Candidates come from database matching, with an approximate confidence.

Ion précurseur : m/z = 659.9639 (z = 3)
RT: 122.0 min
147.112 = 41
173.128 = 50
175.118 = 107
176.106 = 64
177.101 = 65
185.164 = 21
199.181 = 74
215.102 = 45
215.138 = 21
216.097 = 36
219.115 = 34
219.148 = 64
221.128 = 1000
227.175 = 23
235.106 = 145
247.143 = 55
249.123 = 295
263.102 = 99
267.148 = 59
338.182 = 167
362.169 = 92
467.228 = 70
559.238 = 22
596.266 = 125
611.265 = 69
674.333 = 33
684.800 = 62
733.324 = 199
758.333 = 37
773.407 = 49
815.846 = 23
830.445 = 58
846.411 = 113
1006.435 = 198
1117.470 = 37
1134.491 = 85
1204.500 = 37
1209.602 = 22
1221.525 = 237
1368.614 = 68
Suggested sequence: TFVDFFSQC(cam)LHEEYR
Confidence: confident
Alternatives: -
Mods: carbamidomethylation on C9
Elemental formula: C90H124N22O27S
Error: -1.4 ppm
Cleavages seen: 13 of 14
From protein: Very-long-chain 3-oxoacyl-CoA reductase (HSD17B12, Q53GQ0)
Protein positions: 207-221
Protein's organism: Homo sapiens
Stretches of unproven order: T1-F2
Matched peaks: {"175.118": "y1", "215.102": "internal-VD", "216.097": "internal-SQ", "219.148": "internal-FV-CO", "221.128": "a2", "235.106": "internal-FS", "247.143": "internal-FV", "249.123": "b2", "263.102": "internal-DF", "338.182": "y2", "362.169": "internal-FVD", "467.228": "y3", "559.238": "y8-NH3++", "596.266": "y4", "611.265": "y9++", "684.800": "y10++", "733.324": "y5", "758.333": "y11++", "815.846": "y12++", "846.411": "y6", "1006.435": "y7", "1117.470": "y8-NH3", "1134.491": "y8", "1204.500": "y9-NH3", "1221.525": "y9", "1368.614": "y10"}

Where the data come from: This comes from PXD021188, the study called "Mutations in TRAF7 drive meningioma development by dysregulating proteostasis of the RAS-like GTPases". The sample under study is from Homo sapiens. Sample conditions: material: primary meningeal cells; extract: tryptic digest, total proteome. Proteins were proteolysed with trypsin. Acquisition instrument: Q Exactive HF.